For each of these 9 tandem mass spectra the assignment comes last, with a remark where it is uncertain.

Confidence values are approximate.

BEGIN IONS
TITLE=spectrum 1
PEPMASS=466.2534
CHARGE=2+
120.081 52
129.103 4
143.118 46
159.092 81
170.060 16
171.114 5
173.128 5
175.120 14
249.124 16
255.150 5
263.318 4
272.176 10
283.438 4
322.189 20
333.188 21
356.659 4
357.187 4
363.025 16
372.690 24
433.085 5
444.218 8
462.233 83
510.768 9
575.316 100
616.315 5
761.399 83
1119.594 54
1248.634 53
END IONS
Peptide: GIWLEASR
Assignment confidence: high, 85%
Calculated mass: 930.4923 Da; Share of listed intensity explained: 62%; Bond coverage: 5 of 7; Residues the ladder does not order: G1-I2, A6-S7
Fragment matches:
175.120	y1+
333.188	y3+
462.233	y4+
575.316	y5+
761.399	y6+
171.114	b2+
357.187	b3+
444.218	y4-H2O+
372.690	y6-NH3++
143.118	a2+
159.092	immonium W

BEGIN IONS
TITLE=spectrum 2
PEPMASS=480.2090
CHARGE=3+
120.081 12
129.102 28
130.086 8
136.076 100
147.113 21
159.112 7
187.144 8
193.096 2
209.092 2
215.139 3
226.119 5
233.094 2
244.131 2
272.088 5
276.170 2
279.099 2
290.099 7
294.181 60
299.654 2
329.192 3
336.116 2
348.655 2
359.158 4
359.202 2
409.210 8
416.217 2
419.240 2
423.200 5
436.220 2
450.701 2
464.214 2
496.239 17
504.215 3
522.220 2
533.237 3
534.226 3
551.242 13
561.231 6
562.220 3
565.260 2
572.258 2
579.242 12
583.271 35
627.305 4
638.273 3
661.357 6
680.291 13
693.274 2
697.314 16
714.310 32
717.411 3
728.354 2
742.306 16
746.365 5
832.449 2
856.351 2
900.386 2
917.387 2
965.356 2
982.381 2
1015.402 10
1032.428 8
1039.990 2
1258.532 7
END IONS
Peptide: C(cam)IQKDTC(cam)EC(cam)PK
Assignment confidence: low, 45%
Fragment matches:
147.113	y1+
533.237	y4+
693.274	y5+
746.365	b6+
129.102	y1-H2O+
130.086	y1-NH3+

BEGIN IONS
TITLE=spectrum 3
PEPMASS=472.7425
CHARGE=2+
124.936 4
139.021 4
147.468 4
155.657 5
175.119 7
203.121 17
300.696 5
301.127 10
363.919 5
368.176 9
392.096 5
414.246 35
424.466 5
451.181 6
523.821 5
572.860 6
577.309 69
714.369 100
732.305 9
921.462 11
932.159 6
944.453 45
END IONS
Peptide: MVHYAPAR
Assignment confidence: moderate, 80%
Fragment matches:
175.119	y1+
414.246	y4+
577.309	y5+
714.369	y6+
368.176	b3+
203.121	a2+

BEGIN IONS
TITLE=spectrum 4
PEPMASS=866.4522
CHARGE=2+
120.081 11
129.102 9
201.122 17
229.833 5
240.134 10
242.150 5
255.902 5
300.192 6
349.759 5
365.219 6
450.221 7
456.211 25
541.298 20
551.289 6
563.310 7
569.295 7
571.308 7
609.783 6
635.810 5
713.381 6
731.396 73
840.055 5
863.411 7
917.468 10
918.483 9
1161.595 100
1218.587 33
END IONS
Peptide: unassigned

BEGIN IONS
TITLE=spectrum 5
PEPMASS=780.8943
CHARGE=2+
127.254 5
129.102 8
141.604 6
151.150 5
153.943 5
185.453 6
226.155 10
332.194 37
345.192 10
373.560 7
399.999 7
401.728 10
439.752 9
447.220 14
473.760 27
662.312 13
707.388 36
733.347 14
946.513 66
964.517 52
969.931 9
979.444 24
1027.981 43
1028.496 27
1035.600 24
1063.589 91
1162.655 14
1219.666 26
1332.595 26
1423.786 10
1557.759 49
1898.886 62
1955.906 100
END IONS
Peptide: no confident match

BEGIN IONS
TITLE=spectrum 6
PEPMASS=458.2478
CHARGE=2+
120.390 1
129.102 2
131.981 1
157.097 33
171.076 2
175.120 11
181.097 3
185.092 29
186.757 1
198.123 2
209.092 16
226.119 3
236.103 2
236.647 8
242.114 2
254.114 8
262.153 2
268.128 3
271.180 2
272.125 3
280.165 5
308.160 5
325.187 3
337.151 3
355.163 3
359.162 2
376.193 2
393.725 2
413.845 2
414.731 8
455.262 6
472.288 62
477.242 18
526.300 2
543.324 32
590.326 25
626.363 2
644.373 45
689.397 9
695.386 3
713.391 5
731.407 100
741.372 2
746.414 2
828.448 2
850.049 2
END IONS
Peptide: SPSTAPSLR
Assignment confidence: high, 95%
Calculated mass: 914.4821 Da; Share of listed intensity explained: 75%; Bond coverage: 6 of 8; Residues the ladder does not order: P6-L8
Fragment matches:
175.120	y1+
472.288	y4+
236.647	y4++
543.324	y5+
644.373	y6+
731.407	y7+
828.448	y8+
414.731	y8++
185.092	b2+
272.125	b3+
741.372	b8+
271.180	y2-NH3+
455.262	y4-NH3+
526.300	y5-NH3+
626.363	y6-H2O+
713.391	y7-H2O+
254.114	b3-H2O+
355.163	b4-H2O+
157.097	a2+

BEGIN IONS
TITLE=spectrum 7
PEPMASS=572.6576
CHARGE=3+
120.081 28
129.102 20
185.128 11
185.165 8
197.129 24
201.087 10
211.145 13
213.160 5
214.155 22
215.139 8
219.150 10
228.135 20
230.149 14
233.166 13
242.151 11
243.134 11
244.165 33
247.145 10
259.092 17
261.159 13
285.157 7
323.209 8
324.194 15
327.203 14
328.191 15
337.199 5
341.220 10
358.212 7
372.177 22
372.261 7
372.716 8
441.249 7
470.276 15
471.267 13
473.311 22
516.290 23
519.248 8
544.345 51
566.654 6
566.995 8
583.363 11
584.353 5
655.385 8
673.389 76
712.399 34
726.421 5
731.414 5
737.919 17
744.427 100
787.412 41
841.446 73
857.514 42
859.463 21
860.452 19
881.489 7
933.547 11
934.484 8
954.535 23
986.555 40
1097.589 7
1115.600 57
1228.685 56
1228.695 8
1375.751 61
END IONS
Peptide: QLVFLEELAEATKPK
Assignment confidence: very high, 99%
Calculated mass: 1714.9505 Da; Share of listed intensity explained: 84%; Bond coverage: 12 of 14; From protein: Ubiquitin conjugation factor E4 A (LOC113498635, A0A7E5W1M8); Residues the ladder does not order: Q1-L2, P14-K15
Fragment matches:
244.165	y2+
372.261	y3+
473.311	y4+
544.345	y5+
673.389	y6+
337.199	y6++
744.427	y7+
372.716	y7++
857.514	y8+
986.555	y9+
1115.600	y10+
1228.685	y11+
1375.751	y12+
737.919	y13++
242.151	b2+
341.220	b3+
859.463	b7+
129.102	y1-H2O+
655.385	y6-H2O+
328.191	y6-H2O++
726.421	y7-H2O+
1097.589	y10-H2O+
323.209	b3-H2O+
324.194	b3-NH3+
470.276	b4-H2O+
471.267	b4-NH3+
583.363	b5-H2O+
584.353	b5-NH3+
712.399	b6-H2O+
841.446	b7-H2O+
954.535	b8-H2O+
214.155	a2+
566.654	parent-H2O+++
185.128	int(LA)
185.165	int(LV-CO)
201.087	int(AE)
213.160	int(LV)
215.139	int(LE-CO)
219.150	int(VF-CO)
230.149	int(TK)
233.166	int(FL-CO)
243.134	int(LE)
247.145	int(VF)
259.092	int(EE)
261.159	int(FL)
327.203	int(TKP)
372.177	int(LEE)
519.248	int(FLEE)
120.081	immonium F

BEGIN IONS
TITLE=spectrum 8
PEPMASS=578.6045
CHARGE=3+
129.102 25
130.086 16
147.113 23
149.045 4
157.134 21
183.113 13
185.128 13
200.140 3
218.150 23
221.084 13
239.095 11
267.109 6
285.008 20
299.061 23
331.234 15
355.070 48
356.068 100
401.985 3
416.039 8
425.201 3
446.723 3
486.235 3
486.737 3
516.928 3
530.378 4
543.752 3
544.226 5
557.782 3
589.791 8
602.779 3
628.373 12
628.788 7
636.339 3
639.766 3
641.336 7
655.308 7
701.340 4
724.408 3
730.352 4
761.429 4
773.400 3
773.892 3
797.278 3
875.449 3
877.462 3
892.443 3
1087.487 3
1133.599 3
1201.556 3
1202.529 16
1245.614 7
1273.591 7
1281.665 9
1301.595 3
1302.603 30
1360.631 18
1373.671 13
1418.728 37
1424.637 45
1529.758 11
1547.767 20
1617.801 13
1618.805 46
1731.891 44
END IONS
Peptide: (pyro)-QVVDMM(ox)EHHPGVVEK
Assignment confidence: high, 85%
Calculated mass: 1732.7913 Da; Share of listed intensity explained: 21%; Bond coverage: 5 of 14; From protein: Serine protease K12H4.7 (LOC113496074, A0A7E5VRR0); Residues the ladder does not order: Q1-V3, M6-H9, P10-E14
Fragment matches:
147.113	y1+
628.373	y6+
589.791	y10++
655.308	y11++
1424.637	y12+
425.201	b4+
129.102	y1-H2O+
130.086	y1-NH3+
1245.614	y11-CH4SO+
1360.631	y12-CH4SO+
183.113	a2+

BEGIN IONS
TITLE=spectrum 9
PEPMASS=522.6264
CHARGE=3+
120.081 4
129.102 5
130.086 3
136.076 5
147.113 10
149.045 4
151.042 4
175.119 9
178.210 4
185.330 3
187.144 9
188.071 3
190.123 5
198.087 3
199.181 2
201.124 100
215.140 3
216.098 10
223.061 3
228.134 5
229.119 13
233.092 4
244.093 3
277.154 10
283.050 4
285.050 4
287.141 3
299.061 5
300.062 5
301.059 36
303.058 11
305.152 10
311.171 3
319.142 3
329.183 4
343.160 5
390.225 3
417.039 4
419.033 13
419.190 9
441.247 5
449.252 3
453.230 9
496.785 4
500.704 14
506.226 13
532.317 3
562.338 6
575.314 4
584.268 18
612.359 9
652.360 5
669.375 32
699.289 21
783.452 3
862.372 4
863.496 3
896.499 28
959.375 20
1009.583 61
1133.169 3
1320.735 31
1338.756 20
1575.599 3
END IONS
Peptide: DLNTILNLHEAGKK
Assignment confidence: very high, 99%
Calculated mass: 1564.8573 Da; Share of listed intensity explained: 52%; Bond coverage: 7 of 13; From protein: Tryptophan--tRNA ligase, cytoplasmic (LOC113498613, A0A7E5W1V2); Residues the ladder does not order: D1-L2, T4-I5, N7-L8, E10-K13
Fragment matches:
147.113	y1+
532.317	y5+
669.375	y6+
896.499	y8+
1009.583	y9+
612.359	y11++
229.119	b2+
343.160	b3+
129.102	y1-H2O+
130.086	y1-NH3+
496.785	y9-NH3++
1320.735	y12-NH3+
652.360	b6-H2O+
201.124	a2+
187.144	int(TI-CO)
198.087	int(NT-H2O)
215.140	int(TI)
216.098	int(NT)
228.134	int(LN)
311.171	int(LNT-H2O)
329.183	int(LNT)

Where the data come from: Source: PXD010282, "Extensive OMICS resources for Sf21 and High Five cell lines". The study covers Spodoptera frugiperda and Trichoplusia ni. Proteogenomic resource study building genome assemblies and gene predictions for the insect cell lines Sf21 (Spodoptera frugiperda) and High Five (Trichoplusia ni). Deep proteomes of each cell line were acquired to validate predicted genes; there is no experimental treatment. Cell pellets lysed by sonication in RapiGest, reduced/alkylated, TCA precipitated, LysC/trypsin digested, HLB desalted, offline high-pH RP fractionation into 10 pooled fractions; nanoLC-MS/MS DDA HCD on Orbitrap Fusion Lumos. The protease here was trypsin. Fragment peaks have been charge-reduced to 1+ wherever their charge could be determined.